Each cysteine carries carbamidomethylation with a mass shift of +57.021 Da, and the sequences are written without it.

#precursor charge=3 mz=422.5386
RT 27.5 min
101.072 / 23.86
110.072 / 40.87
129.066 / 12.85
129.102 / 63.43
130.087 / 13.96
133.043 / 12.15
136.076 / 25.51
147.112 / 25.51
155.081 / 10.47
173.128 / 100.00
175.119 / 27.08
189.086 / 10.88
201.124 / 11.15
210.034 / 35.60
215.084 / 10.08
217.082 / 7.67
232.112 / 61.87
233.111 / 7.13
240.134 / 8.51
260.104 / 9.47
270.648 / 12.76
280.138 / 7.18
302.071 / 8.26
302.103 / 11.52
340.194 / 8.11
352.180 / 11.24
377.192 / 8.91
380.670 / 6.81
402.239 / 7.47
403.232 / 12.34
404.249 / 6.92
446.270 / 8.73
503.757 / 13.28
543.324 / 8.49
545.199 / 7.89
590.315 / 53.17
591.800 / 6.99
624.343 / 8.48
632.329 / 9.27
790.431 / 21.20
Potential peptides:
#1 CVSESLGEEKK | 0.99
PTMs: only the fixed ones
Precursor error: -2.3 ppm
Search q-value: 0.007
Stretches of unproven order: C1-V2, S3-E4, S5-L6, G7-E8, E9-K10
Fragment assignments: y1-H2O = 129.102, y1-NH3 = 130.087, a1 = 133.043, y1 = 147.112, a2 = 232.112, b2 = 260.104, y3 = 404.249, y9(2+) = 503.757, b5-H2O = 545.199, y5 = 590.315, y7 = 790.431

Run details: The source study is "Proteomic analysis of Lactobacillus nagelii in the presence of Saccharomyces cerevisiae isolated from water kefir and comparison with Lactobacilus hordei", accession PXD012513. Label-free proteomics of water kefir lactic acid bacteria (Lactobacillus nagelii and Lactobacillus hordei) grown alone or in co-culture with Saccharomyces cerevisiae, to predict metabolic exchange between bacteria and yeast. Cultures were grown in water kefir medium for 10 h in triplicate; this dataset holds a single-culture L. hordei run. The sample: organism: Liquorilactobacillus hordei; strain: TMW 1.1822; material: whole culture cells; treatment: none (single culture); time: 10 hour; medium: water kefir medium. Protease for the digest: trypsin. The instrument was Q Exactive HF, and the fragmentation method was HCD.